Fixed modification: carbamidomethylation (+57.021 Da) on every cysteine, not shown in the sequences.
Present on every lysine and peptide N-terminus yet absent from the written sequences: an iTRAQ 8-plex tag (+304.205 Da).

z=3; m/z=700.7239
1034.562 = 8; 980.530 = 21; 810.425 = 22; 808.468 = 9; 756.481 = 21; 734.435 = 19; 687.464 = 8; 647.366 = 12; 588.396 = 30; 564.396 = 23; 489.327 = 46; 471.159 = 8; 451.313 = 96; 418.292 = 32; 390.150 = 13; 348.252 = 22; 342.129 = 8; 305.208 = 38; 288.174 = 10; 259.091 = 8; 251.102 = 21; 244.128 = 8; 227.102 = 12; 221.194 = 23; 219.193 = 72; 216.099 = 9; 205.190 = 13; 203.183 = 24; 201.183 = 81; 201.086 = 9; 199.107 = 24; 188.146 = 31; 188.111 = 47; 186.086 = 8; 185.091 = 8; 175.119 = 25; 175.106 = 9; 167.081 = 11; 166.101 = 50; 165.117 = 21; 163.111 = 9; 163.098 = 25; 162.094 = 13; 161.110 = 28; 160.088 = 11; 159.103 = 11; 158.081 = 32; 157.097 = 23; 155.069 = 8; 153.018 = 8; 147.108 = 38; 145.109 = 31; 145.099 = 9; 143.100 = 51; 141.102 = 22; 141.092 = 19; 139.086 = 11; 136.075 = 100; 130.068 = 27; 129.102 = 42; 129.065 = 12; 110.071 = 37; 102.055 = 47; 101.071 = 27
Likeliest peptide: IAVVSYEPEDEIK - 99%
Monoisotopic mass: 2099.1612 Da; Precursor error: -5.4 ppm; Intensity explained: 29%; Backbone bonds with an ion: 8 of 12; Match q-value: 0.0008; Protein: Glutathione S-transferase S1 (GstS1, P41043); Stretches of unproven order: S5-E7, P8-E9, D10-E11
Peak identities:
1034.562 = 8 (y6); 980.530 = 21 (n/a); 810.425 = 22 (n/a); 808.468 = 9 (y4); 756.481 = 21 (b5-18); 734.435 = 19 (n/a); 687.464 = 8 (b4); 647.366 = 12 (n/a); 588.396 = 30 (b3); 564.396 = 23 (y2); 489.327 = 46 (b2); 471.159 = 8 (n/a); 451.313 = 96 (y1); 418.292 = 32 (b1); 390.150 = 13 (n/a); 348.252 = 22 (n/a); 342.129 = 8 (internal PED); 305.208 = 38 (intact tag); 288.174 = 10 (n/a); 259.091 = 8 (n/a); 251.102 = 21 (n/a); 244.128 = 8 (n/a); 227.102 = 12 (n/a); 221.194 = 23 (n/a); 219.193 = 72 (n/a); 216.099 = 9 (n/a); 205.190 = 13 (n/a); 203.183 = 24 (n/a); 201.183 = 81 (n/a); 201.086 = 9 (n/a); 199.107 = 24 (n/a); 188.146 = 31 (n/a); 188.111 = 47 (n/a); 186.086 = 8 (n/a); 185.091 = 8 (n/a); 175.119 = 25 (n/a); 175.106 = 9 (n/a); 167.081 = 11 (n/a); 166.101 = 50 (n/a); 165.117 = 21 (n/a); 163.111 = 9 (n/a); 163.098 = 25 (n/a); 162.094 = 13 (n/a); 161.110 = 28 (n/a); 160.088 = 11 (n/a); 159.103 = 11 (n/a); 158.081 = 32 (n/a); 157.097 = 23 (n/a); 155.069 = 8 (n/a); 153.018 = 8 (n/a); 147.108 = 38 (n/a); 145.109 = 31 (n/a); 145.099 = 9 (n/a); 143.100 = 51 (n/a); 141.102 = 22 (n/a); 141.092 = 19 (n/a); 139.086 = 11 (n/a); 136.075 = 100 (Y immonium); 130.068 = 27 (n/a); 129.102 = 42 (n/a); 129.065 = 12 (n/a); 110.071 = 37 (n/a); 102.055 = 47 (E immonium); 101.071 = 27 (n/a)

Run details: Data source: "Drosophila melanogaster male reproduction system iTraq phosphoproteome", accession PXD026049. Taxon: Drosophila melanogaster. Sample conditions: material: male reproductive system (testis, accessory gland, ejaculatory duct, ejaculatory bulb); extract: TiO2 phosphopeptide enrichment; mixed conditions: Wolbachia wMel-infected and uninfected males, 3 replicates each. Digested with trypsin. Setup: Q Exactive HF, HCD.